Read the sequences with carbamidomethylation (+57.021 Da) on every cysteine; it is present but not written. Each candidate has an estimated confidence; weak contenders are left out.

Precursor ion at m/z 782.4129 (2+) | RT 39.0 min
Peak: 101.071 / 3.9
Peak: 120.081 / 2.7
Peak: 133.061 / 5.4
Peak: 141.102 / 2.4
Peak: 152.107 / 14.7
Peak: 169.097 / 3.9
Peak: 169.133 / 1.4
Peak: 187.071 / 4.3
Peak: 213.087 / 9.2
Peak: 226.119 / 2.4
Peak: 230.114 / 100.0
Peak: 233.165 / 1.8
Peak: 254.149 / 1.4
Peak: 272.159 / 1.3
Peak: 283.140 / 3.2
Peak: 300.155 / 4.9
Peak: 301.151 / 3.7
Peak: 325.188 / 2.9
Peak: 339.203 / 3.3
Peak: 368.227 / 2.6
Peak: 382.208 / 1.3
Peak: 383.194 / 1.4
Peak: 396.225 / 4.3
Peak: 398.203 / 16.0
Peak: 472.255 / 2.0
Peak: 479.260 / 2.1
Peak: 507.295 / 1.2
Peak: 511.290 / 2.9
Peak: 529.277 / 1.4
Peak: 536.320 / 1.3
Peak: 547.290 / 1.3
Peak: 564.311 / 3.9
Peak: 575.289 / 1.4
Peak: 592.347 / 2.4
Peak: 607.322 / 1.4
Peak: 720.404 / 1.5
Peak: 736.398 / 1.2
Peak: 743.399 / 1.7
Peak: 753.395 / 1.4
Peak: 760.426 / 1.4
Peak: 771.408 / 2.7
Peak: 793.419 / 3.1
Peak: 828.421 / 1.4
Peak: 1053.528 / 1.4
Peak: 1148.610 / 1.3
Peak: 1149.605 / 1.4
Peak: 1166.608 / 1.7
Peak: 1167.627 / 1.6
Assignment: GELFGAK[Crotonyl]GPQLPAPN
Conf.: probable
Theoretical neutral mass: 1562.8093 Da
Share of listed intensity explained: 84%
Bonds covered: 10 of 14
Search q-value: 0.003
Taxon: Escherichia coli
Precursor neutral mass: 1562.811 Da
Specificity: one end was not made by the enzyme
Matched peaks: y2 at 230.114; y4 at 398.203; y2-NH3 at 213.087; y1 at 133.061; b3 at 300.155; GPQL internal at 396.225; b2 at 187.071; Q immonium at 101.071; PA internal at 169.097; y3 at 301.151; PQL internal at 339.203; y3-H2O at 283.140; y8 at 793.419; y5 at 511.290; GAK[Crotonyl] internal at 325.188; F immonium at 120.081; b7 at 771.408; PA-CO internal at 141.102; PQ internal at 226.119; K[Crotonyl]GPQ internal at 479.260; FGAK[Crotonyl] internal at 472.255; b11 at 1166.608; b6 at 575.289; b8 at 828.421; b11-NH3 at 1149.605; b7-H2O at 753.395; K[Crotonyl]G internal at 254.149; b10 at 1053.528; GAK[Crotonyl]G internal at 382.208; b11-H2O at 1148.610; a6 at 547.290; a3 at 272.159; PQLPA internal at 507.295; y7 at 736.398

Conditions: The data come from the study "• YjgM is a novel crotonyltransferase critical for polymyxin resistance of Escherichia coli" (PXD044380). The sample is from Escherichia coli. The sample: material: whole-cell protein; genotype: wild type; extract: crotonyl-lysine peptide enrichment. For digestion, trypsin was used. Setup: Q Exactive, HCD.